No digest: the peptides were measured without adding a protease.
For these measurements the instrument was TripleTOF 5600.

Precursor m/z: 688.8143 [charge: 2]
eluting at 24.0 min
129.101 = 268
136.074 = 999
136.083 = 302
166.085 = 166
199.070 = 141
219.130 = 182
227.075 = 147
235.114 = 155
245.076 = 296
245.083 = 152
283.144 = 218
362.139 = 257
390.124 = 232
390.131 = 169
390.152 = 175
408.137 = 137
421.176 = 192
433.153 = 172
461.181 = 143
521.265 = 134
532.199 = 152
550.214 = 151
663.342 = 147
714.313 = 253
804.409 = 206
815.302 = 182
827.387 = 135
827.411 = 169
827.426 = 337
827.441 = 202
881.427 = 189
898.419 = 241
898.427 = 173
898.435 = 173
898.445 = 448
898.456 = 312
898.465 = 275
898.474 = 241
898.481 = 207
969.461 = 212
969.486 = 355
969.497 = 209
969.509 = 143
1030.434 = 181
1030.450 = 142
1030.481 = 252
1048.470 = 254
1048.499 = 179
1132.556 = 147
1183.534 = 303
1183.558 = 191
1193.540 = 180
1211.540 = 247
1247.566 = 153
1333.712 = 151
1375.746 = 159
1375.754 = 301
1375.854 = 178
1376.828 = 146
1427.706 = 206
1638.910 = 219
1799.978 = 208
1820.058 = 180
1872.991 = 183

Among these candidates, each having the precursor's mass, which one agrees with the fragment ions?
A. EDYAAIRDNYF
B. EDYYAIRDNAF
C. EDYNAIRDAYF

Result: A, EDYAAIRDNYF. Looking at matched b and y ions, we get 12 for A, 7 for B and 8 for C.

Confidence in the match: 99%
Peak annotations: immonium Y 136.074 | y1+ 166.085 | b2-H2O+ 227.075 | b2+ 245.076 | b3-H2O+ 390.131 | b3+ 408.137 | internal DYAA 421.176 | b4-H2O+ 461.181 | b5-H2O+ 532.199 | b5+ 550.214 | y5+ 714.313 | y6+ 827.411 | y7-NH3+ 881.427 | y7+ 898.445 | y8+ 969.486 | b9-H2O+ 1030.450 | b9+ 1048.470 | y9+ 1132.556 | a10+ 1183.534 | b10-H2O+ 1193.540 | b10+ 1211.540 | y10+ 1247.566